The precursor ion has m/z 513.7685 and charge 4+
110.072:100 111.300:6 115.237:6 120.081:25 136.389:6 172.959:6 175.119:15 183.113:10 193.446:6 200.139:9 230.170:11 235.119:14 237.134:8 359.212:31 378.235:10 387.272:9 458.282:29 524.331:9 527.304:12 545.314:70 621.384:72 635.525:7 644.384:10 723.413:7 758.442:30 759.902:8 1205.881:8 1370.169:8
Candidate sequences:
* (tmt)-EVSVM(ox)M(ox)NLEHPHVLR [99%]
Chemical formula: C85[13C]4H147N24[15N]O26S2; Calculated monoisotopic mass: 2051.0495 Da; Error: -2.2 ppm; Intensity explained: 78%; Bonds covered: 9 of 14; Protein match: Non-receptor tyrosine-protein kinase TNK1 (TNK1, Q13470); Protein's organism: Homo sapiens
Fragment ions:
110.072  Imm-H
175.119  y1
230.170  whole tag
235.119  internal HP
237.134  internal HV
359.212  b1
387.272  y3
458.282  b2
524.331  y4
527.304  b3-H2O
545.314  b3
621.384  y5
644.384  b4
758.442  y6

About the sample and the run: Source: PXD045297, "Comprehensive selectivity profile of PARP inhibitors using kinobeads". Species of origin: Homo sapiens. Conditions of this sample: material: lysate mix of HEK293, K-562, HepG2 cells and placenta; method: kinobeads pull-down, TMT labelled. Digestion protease: trypsin.